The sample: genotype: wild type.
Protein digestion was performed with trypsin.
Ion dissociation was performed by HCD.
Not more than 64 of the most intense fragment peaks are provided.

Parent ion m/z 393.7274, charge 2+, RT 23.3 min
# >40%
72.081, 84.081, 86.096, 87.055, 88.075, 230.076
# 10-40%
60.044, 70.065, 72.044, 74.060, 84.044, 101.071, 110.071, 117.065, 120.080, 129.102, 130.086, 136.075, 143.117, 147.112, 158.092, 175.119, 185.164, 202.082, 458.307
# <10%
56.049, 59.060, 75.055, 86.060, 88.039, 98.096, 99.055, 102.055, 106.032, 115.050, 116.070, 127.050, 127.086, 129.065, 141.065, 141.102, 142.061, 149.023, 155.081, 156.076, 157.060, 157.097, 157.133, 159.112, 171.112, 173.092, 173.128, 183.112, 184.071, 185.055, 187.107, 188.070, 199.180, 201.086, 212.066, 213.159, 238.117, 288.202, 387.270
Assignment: (cam)-GDVAVIR
Chance of being right: 75%
Other candidates: GD(cam)VAVIR [5%]; another sequence or form [20%]
Same sequence; the site is what is uncertain.
Precursor neutral mass: 785.440 Da
Fragment assignments (best match): 72.081 V immonium; 86.096 L/I immonium; 87.055 a(1); 88.039 D immonium; 115.050 b(1); 158.092 y(1)-NH3; 175.119 y(1); 202.082 a(2); 212.066 b(2)-H2O; 230.076 b(2); 288.202 y(2); 387.270 y(3); 458.307 y(4)